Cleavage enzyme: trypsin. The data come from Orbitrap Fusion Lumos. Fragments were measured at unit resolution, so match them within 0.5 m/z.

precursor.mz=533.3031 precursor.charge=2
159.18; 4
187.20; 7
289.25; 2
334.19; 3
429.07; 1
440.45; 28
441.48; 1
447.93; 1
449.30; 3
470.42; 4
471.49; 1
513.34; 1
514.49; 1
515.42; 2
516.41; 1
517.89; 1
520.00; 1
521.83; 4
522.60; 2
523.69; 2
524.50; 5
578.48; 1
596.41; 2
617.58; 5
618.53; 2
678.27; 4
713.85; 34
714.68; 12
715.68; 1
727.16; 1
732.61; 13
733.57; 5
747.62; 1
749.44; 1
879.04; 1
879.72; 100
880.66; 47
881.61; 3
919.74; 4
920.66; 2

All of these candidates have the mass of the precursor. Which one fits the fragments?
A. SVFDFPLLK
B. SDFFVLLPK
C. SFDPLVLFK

SVFDFPLLK, choice A. Count of matched b and y ions: 10 for A, 3 for B and 1 for C.

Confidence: 99%
Peak labels:
  159.18 a2
  187.20 b2
  334.19 b3
  440.45 y7^2
  449.30 b4
  470.42 y4
  471.49 y4+i
  524.50 p-H2O^2
  596.41 b5
  617.58 y5
  618.53 y5+i
  732.61 y6
  733.57 y6+i
  879.72 y7
  880.66 y7+i
  919.74 b8
  920.66 b8+i